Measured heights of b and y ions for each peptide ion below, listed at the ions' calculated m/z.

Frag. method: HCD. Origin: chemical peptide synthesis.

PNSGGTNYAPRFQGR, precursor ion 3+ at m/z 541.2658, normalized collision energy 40
175.119,999 y1+
212.103,515 b2+
232.140,160 y2+
299.135,134 b3+
380.714,106 y6++
416.233,117 y7++
497.764,154 y8++
507.267,206 y4+
554.786,209 y9++
605.310,208 y10++
633.821,196 y11++
662.331,384 y12++
705.847,917 y13++
760.421,75 y6+
762.869,841 y14++

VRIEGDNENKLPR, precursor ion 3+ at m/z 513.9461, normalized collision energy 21
175.119,32 y1+
257.179,48 y4++
272.172,199 y2+
314.200,390 y5++
369.261,24 b3+
385.256,264 y3+
435.743,999 y7++
457.222,89 b8++
498.303,71 b4+
521.767,112 y9++
578.291,58 b10++
627.394,130 y5+
634.833,139 b11++
642.831,66 y11++
670.352,473 b6+
784.395,88 b7+
913.437,186 b8+
1027.480,42 b9+

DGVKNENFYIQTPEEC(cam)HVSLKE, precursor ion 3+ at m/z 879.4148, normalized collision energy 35
148.060,152 y1+
272.124,102 b3+
276.155,511 y2+
379.177,178 b7++
389.239,96 y3+
400.219,93 b4+
452.712,175 b8++
476.271,300 y4+
514.262,184 b5+
534.243,104 b9++
575.340,137 y5+
614.287,351 y10++
664.811,91 y11++
712.399,89 y6+
757.348,701 b7+
872.429,172 y7+
904.416,999 b8+
1001.472,126 y8+
1067.479,360 b9+
1180.563,134 b10+
1227.567,579 y10+
1328.615,114 y11+

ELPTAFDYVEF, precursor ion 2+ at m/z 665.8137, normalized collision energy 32
166.086,999 y1+
243.134,67 b2+
295.129,105 y2+
512.271,54 b5+
659.340,56 b6+
774.367,58 b7+
937.430,133 b8+

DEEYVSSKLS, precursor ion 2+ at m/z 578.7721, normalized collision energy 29
106.050,111 y1+
219.134,114 y2+
245.077,999 b2+
310.684,27 y6++
347.229,126 y3+
374.119,927 b3+
434.261,165 y4+
456.737,9 y8++
469.709,23 b8++
521.293,684 y5+
537.183,310 b4+
620.361,467 y6+
636.251,131 b5+
723.283,35 b6+
783.425,300 y7+
810.315,18 b7+
912.467,179 y8+
938.410,30 b8+
1051.494,57 b9+

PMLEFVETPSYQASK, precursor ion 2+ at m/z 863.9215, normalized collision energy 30
147.113,51 y1+
229.101,999 b2+
234.145,131 y2+
305.182,140 y3+
342.185,542 b3+
433.241,138 y4+
471.227,654 b4+
596.304,97 y5+
618.296,425 b5+
683.336,49 y6+
717.364,226 b6+
780.389,965 y7+
846.407,161 b7+
881.436,601 y8+
947.454,108 b8+
1010.479,870 y9+
1109.547,660 y10+
1256.616,582 y11+
1385.658,330 y12+
1498.742,226 y13+
1629.783,34 y14+

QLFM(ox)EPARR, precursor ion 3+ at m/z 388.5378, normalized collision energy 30
175.119,341 y1+
242.150,51 b2+
250.159,999 y4++
314.680,271 y5++
388.198,610 y6++
402.257,27 y3+
461.732,959 y7++
499.310,205 y4+
518.274,128 y8++
628.353,30 y5+

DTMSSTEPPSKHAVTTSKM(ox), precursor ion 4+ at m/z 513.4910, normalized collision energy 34
166.053,225 y1+
217.082,303 b2+
294.148,80 y2+
381.180,28 y3+
433.896,306 y12+++
482.228,73 y4+
539.603,58 y15+++
553.287,52 y10++
568.614,82 y16+++
583.276,170 y5+
601.814,201 y11++
612.294,76 y17+++
650.340,999 y12++
682.344,83 y6+
714.861,42 y13++
753.381,48 y7+
765.385,89 y14++
808.901,74 y15++
852.417,90 y16++
890.440,33 y8+

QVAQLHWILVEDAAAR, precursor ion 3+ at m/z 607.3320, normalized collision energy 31
175.119,115 y1+
228.134,116 b2+
246.156,71 y2+
299.171,62 b3+
317.193,133 y3+
366.188,13 y7++
388.230,489 y4+
432.230,73 b7++
488.772,19 b8++
503.257,544 y5+
572.311,18 y10++
632.300,999 y6+
640.841,153 y11++
659.369,313 b11++
677.373,56 b6+
731.368,963 y7+
752.401,19 b13++
761.412,24 y13++
787.920,21 b14++
796.931,522 y14++
844.452,972 y8+
863.452,53 b7+
957.536,438 y9+
976.536,22 b8+
1089.620,16 b9+
1143.616,259 y10+
1280.675,27 y11+

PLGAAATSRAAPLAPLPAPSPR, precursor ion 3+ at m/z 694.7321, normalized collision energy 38
175.119,39 y1+
211.144,360 b2+
228.632,31 y4++
268.166,286 b3+
272.172,82 y2+
312.677,79 y6++
339.203,139 b4+
359.204,17 y3+
410.240,54 b5+
413.233,29 b9++
448.751,39 b10++
456.257,294 y4+
481.277,24 b6+
484.270,132 b11++
527.294,77 y5+
532.796,88 b12++
582.325,11 b7+
589.338,35 b13++
624.346,925 y6+
624.857,30 b14++
673.383,11 b15++
707.420,16 y14++
737.430,72 y7+
750.936,42 y15++
801.460,79 y16++
825.458,23 b9+
834.483,523 y8+
836.978,157 y17++
872.497,239 y18++
896.495,23 b10+
905.520,135 y9+
906.012,5 b20++
908.015,101 y19++
936.526,999 y20++
954.539,5 b21++
967.532,182 b11+
993.068,384 y21++
1018.604,33 y10+
1064.585,4 b12+
1115.657,197 y11+
1177.669,38 b13+
1186.694,66 y12+
1248.706,134 b14+
1257.731,78 y13+
1345.759,5 b15+
1458.843,11 b16+

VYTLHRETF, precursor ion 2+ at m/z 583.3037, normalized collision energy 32
166.086,103 y1+
263.139,321 b2+
267.134,36 y2+
345.172,151 y5++
364.187,136 b3+
401.714,135 y6++
452.238,192 y7++
500.764,58 b8++
533.769,264 y8++
552.278,182 y4+
689.337,580 y5+
802.421,320 y6+
903.468,999 y7+
1066.532,224 y8+